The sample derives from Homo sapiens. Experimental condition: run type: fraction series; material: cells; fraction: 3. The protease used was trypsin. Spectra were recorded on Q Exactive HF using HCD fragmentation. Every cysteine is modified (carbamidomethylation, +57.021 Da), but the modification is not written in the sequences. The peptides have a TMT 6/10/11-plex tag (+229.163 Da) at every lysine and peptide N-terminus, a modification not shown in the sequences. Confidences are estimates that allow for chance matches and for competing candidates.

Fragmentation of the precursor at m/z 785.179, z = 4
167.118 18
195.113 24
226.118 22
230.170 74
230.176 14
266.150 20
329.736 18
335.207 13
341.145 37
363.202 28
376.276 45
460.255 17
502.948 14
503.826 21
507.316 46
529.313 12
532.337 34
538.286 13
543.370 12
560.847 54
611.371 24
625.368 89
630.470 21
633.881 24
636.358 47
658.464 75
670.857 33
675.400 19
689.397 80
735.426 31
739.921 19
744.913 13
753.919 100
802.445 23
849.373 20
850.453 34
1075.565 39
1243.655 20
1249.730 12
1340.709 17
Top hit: AKPPPGGGEQEPPPPPAPQDVEMK
Probability correct: 99%
Other candidates: none found
Modifications: only the fixed ones; Calculated monoisotopic mass: 3136.6836 Da; Matched intensity: 87%; Cleavages seen: 16 of 23; Taxon: Homo sapiens; Order not shown by the fragments: A1-K2, P3-G6, P16-A17, P18-Q19
Annotation:
753.919 → b11 2+
625.368 → b9 2+
689.397 → b10 2+
658.464 → b2
230.170 → cleaved tag
560.847 → b8 2+
636.358 → y3
507.316 → y2
376.276 → y1
1075.565 → y7
341.145 → int PQD
532.337 → b7 2+
850.453 → y5
670.857 → y10 2+
735.426 → y4
363.202 → int PPPA
195.113 → int PP
802.445 → b12 2+
226.118 → int PQ
503.826 → b6 2+
630.470 → a2
266.150 → int PPA
1243.655 → y9
329.736 → b2 2+
167.118 → int PP-CO
1340.709 → y10
460.255 → int PPPPA
538.286 → y7 2+
744.913 → b11-H2O 2+
1249.730 → b9